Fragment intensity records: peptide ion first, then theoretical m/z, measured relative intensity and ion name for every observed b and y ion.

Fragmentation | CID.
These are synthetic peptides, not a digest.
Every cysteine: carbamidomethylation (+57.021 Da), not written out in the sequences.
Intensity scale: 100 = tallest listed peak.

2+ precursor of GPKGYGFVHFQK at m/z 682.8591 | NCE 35
275.171/6 y2;
280.645/1 b6^2;
283.176/19 b3;
340.198/9 b4;
354.179/1 b7^2;
403.221/1 y6^2;
422.240/33 y3;
472.243/6 b9^2;
503.261/36 b5;
513.264/5 y8^2;
545.777/15 b10^2;
559.299/39 y4;
560.283/23 b6;
605.822/100 y10^2;
609.806/85 b11^2;
654.348/30 y11^2;
658.367/25 y5;
707.351/14 b7;
805.436/15 y6;
806.420/47 b8;
862.457/65 y7;
943.478/46 b9;
1025.520/26 y8;
1082.542/95 y9;
1090.547/36 b10;
1210.637/11 y10;
1218.605/11 b11

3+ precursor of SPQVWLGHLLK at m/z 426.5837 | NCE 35
147.113/6 y1;
185.092/32 b2;
187.144/4 y3^2;
255.674/13 y4^2;
260.197/8 y2;
284.184/24 y5^2;
313.151/7 b3;
340.726/26 y6^2;
373.281/16 y3;
412.219/21 b4;
433.766/22 y7^2;
453.235/15 b8^2;
483.300/64 y8^2;
510.340/37 y4;
547.329/100 y9^2;
566.319/12 b10^2;
567.361/83 y5;
598.298/23 b5;
680.445/37 y6;
711.382/3 b6;
768.404/2 b7;
866.525/16 y7;
905.463/2 b8;
965.593/1 y8;
1018.547/2 b9;
1093.652/1 y9

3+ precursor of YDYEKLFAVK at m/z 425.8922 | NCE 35
123.594/1 y2^2;
147.113/3 y1;
159.113/1 y3^2;
246.181/2 y2;
279.098/17 b2;
289.189/2 y5^2;
317.218/7 y3;
350.153/1 b5^2;
353.237/3 y6^2;
406.695/6 b6^2;
417.758/4 y7^2;
442.161/1 b3;
464.287/10 y4;
480.229/1 b7^2;
499.289/100 y8^2;
515.748/1 b8^2;
556.803/64 y9^2;
565.282/1 b9^2;
571.203/2 b4;
577.371/4 y5;
699.298/1 b5;
705.466/2 y6;
812.383/1 b6;
834.508/1 y7;
959.451/1 b7;
997.572/1 y8;
1030.488/1 b8;
1112.599/1 y9

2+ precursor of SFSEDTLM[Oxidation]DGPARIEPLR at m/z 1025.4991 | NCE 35
288.203/1 y2;
322.140/1 b3;
385.256/9 y3;
451.182/1 b4;
504.801/39 y9^2;
514.298/1 y4;
562.315/1 y10^2;
566.209/1 b5;
627.382/2 y5;
635.832/1 y11^2;
667.257/2 b6;
692.374/1 y12^2;
712.312/1 b13^2;
742.898/23 y13^2;
768.854/3 b14^2;
780.341/4 b7;
783.484/1 y6;
800.412/4 y14^2;
833.375/1 b15^2;
854.521/1 y7;
864.933/1 y15^2;
881.901/1 b16^2;
927.376/1 b8;
938.443/1 b17^2;
951.573/3 y8;
981.983/1 y17^2;
1008.595/100 y9;
1042.403/12 b9;
1123.622/1 y10;
1196.478/1 b11;
1267.515/1 b12;
1270.657/1 y11;
1423.616/1 b13;
1536.700/1 b14;
1665.742/5 b15;
1875.879/1 b17

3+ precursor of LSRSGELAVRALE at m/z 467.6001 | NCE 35
148.060/9 y1;
179.116/1 b3^2;
201.123/1 b2;
222.632/1 b4^2;
244.645/1 y4^2;
251.143/1 b5^2;
261.145/3 y2;
294.179/4 y5^2;
315.664/5 b6^2;
329.698/13 y6^2;
332.182/2 y3;
357.224/2 b3;
372.206/16 b7^2;
386.240/12 y7^2;
407.725/26 b8^2;
444.257/1 b4;
457.259/3 b9^2;
479.272/1 y9^2;
488.283/20 y4;
501.278/1 b5;
535.309/18 b10^2;
587.351/62 y5;
600.838/3 y11^2;
627.370/100 b12^2;
630.321/28 b6;
644.354/5 y12^2;
658.388/39 y6;
743.405/14 b7;
771.472/3 y7;
814.442/6 b8;
900.515/1 y8;
913.510/1 b9;
957.536/1 y9

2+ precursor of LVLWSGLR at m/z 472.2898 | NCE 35
175.119/1 y1;
213.160/33 b2;
288.203/1 y2;
309.672/1 y5^2;
326.244/11 b3;
345.224/8 y3;
366.214/26 y6^2;
415.748/1 y7^2;
432.257/20 y4;
512.323/6 b4;
599.355/4 b5;
618.336/35 y5;
656.377/1 b6;
731.420/100 y6;
769.461/1 b7;
830.488/2 y7

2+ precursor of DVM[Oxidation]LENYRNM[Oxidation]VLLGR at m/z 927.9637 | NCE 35
345.224/6 y3;
362.138/3 b3;
409.731/1 y7^2;
458.309/7 y4;
475.222/3 b4;
519.240/2 b8^2;
557.377/4 y5;
569.313/8 y9^2;
576.261/5 b9^2;
604.265/5 b5;
626.335/20 y10^2;
649.779/4 b10^2;
690.856/4 y11^2;
699.313/5 b11^2;
704.412/3 y6;
718.308/4 b6;
747.398/9 y12^2;
755.855/4 b12^2;
818.455/11 y7;
840.908/9 b14^2;
870.450/100 y14^2;
881.371/5 b7;
974.556/3 y8;
1037.472/6 b8;
1137.620/1 y9;
1151.515/3 b9;
1251.663/1 y10;
1298.550/1 b10;
1380.705/2 y11;
1397.619/2 b11;
1493.789/2 y12;
1510.703/2 b12;
1623.787/2 b13;
1680.808/6 b14;
1739.893/1 y14

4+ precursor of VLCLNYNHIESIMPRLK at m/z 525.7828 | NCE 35
208.653/1 y3^2;
213.160/87 b2;
215.469/3 y5^3;
253.163/2 y6^3;
257.179/6 y4^2;
282.174/3 y7^3;
322.699/8 y5^2;
325.188/1 y8^3;
373.190/45 b3;
379.241/2 y6^2;
408.569/4 y10^3;
416.298/4 y3;
422.757/12 y7^2;
446.583/7 y11^3;
486.274/9 b4;
487.279/12 y8^2;
513.351/58 y4;
538.952/46 y13^3;
543.821/11 y9^2;
564.287/3 b9^2;
600.317/22 b5;
612.350/4 y10^2;
614.311/13 b15^3;
628.808/3 b10^2;
644.391/14 y5;
652.006/3 b16^3;
669.372/28 y11^2;
672.324/12 b11^2;
728.866/3 b12^2;
750.903/18 y12^2;
757.475/5 y6;
763.381/3 b6;
794.387/1 b13^2;
807.925/100 y13^2;
842.913/1 b14^2;
844.507/6 y7;
864.467/24 y14^2;
877.424/1 b7;
944.482/2 y15^2;
973.550/7 y8;
977.505/1 b16^2;
1001.024/1 y16^2;
1014.483/1 b8;
1086.634/1 y9;
1256.609/1 b10;
1343.641/1 b11;
1456.725/1 b12

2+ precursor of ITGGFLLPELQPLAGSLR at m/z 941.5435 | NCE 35
272.160/1 b3;
288.203/1 y2;
329.182/1 b4;
375.235/1 y3;
432.257/2 y4;
476.250/3 b5;
503.294/1 y5;
542.311/1 y10^2;
589.334/12 b6;
616.378/2 y6;
647.380/1 y12^2;
702.419/24 b7;
713.430/15 y7;
777.456/3 y14^2;
799.471/1 b8;
805.967/7 y15^2;
834.478/3 y16^2;
841.489/8 y8;
928.514/2 b9;
954.573/3 y9;
1041.598/4 b10;
1083.616/2 y10;
1169.656/9 b11;
1180.668/100 y11;
1266.709/1 b12;
1293.753/16 y12;
1379.793/1 b13;
1406.837/4 y13;
1450.830/3 b14;
1507.852/1 b15;
1553.905/1 y14;
1594.884/1 b16;
1610.927/1 y15;
1667.948/1 y16;
1707.968/2 b17

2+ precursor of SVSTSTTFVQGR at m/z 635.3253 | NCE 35
187.108/7 b2;
232.140/24 y2;
274.140/7 b3;
354.195/1 y6^2;
360.199/56 y3;
375.187/4 b4;
448.235/3 y8^2;
459.267/71 y4;
462.219/7 b5;
498.759/5 y9^2;
542.275/100 y10^2;
563.267/8 b6;
591.809/5 y11^2;
606.336/58 y5;
664.315/6 b7;
707.383/56 y6;
808.431/57 y7;
811.383/13 b8;
895.463/42 y8;
910.452/14 b9;
996.511/20 y9;
1038.510/21 b10;
1083.543/60 y10;
1095.532/3 b11

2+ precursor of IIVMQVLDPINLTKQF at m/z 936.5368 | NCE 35
294.145/9 y2;
326.244/5 b3;
422.240/28 y3;
457.284/6 b4;
523.287/28 y4;
538.293/3 y9^2;
585.343/18 b5;
636.372/13 y5;
644.369/3 y11^2;
684.411/40 b6;
708.398/4 y12^2;
750.414/100 y6;
773.919/15 y13^2;
789.968/20 b14^2;
797.495/62 b7;
823.453/11 y14^2;
853.997/67 b15^2;
863.499/9 y7;
879.995/8 y15^2;
912.522/56 b8;
960.551/63 y8;
1009.575/8 b9;
1075.578/71 y9;
1122.659/85 b10;
1188.662/40 y10;
1236.702/16 b11;
1287.731/20 y11;
1349.786/59 b12;
1415.789/8 y12;
1450.834/58 b13;
1546.830/5 y13;
1578.929/46 b14;
1645.898/2 y14;
1706.987/1 b15;
1758.982/1 y15